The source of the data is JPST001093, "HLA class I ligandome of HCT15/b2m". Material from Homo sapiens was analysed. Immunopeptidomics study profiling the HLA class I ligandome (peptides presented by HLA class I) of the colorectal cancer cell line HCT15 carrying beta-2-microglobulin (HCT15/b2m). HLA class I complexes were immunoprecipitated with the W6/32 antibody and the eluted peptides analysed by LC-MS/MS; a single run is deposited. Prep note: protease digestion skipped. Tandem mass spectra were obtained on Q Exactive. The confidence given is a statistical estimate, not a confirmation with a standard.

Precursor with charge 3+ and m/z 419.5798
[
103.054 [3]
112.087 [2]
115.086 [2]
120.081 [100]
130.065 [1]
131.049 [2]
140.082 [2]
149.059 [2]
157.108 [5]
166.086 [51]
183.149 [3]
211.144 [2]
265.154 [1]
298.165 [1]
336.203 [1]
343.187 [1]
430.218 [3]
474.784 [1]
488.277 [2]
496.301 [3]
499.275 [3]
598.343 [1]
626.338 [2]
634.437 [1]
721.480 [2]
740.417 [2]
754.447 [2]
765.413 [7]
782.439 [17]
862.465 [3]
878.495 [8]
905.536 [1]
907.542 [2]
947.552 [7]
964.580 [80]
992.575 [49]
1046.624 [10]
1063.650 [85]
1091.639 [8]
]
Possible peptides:
#1 RWSPVRPLVF - 0.99
PTMs: none | Error: -1.1 ppm | Intensity explained: 88% | Bond coverage: 6 of 9 | Protein: Cytoplasmic dynein 2 intermediate chain 2 (DYNC2I2, Q96EX3) | Organism: Homo sapiens | Measured neutral mass: 1255.718 Da | Order not fixed by the main ion series: R1-W2, P4-V5, P7-L8
Fragment annotation:
120.081,immonium F
1063.650,a9
964.580,a8
166.086,y1
992.575,b8
782.439,b6
1091.639,b9
765.413,b6-NH3
183.149,internal PL-CO
862.465,b7-NH3
430.218,b3
626.338,b5
112.087,immonium R-NH3
754.447,a6
488.277,b8-NH3^2+
211.144,internal PL
598.343,a5
343.187,b2
265.154,y2